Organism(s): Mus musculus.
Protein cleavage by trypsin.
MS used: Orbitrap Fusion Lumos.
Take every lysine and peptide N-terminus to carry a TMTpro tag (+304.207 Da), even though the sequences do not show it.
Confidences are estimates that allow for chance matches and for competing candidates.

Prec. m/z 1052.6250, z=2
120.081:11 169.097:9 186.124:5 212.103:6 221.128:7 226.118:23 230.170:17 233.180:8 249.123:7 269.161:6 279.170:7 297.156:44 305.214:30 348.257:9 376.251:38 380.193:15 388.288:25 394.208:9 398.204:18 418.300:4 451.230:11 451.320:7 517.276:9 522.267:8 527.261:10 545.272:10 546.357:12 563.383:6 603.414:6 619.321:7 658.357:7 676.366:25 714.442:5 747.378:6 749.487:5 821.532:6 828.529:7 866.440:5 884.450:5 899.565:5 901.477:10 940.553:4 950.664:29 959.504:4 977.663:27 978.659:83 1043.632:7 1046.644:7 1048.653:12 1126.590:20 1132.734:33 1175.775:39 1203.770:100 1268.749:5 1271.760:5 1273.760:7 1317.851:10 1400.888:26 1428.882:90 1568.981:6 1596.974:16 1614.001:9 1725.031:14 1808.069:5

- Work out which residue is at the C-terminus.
  It is leucine or isoleucine (L/I).

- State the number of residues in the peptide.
  It contains 15 residues.

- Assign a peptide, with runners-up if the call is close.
  ALGKPGAPQPAQTFL 0.99

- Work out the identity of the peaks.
  279.170 is y2, 676.366 is y6, 901.477 is y8, 1126.590 is y11, 376.251 is b1, 546.357 is b3, 978.659 is b4, 1132.734 is b6, 1203.770 is b7, 1428.882 is b9, 1596.974 is b11, 1725.031 is b12, 658.357 is y6-H2O, 884.450 is y8-NH3, 1808.069 is b13-H2O, 348.257 is a1, 950.664 is a4, 1175.775 is a7, 1400.888 is a9, 1568.981 is a11, 169.097 is internal-AP, 221.128 is internal-TF-CO, 226.118 is internal-PQ, 249.123 is internal-TF, 297.156 is internal-APQ, 394.208 is internal-APQP, 398.204 is internal-PAQT, 451.230 is internal-PGAPQ, 522.267 is internal-PQPAQ, 545.272 is internal-PAQTF, 603.414 is internal-LGK, 120.081 is Imm-F, 305.214 is intact tag

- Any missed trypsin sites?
  None.

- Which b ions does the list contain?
  b1, b3, b4, b6, b7, b9, b11 and b12.

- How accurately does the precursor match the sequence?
  theoretical_mz=1052.6242; error=+0.8 ppm.

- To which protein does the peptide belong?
  Harmonin-binding protein USHBP1 (Ushbp1, Q8R370), residues 666 to 680.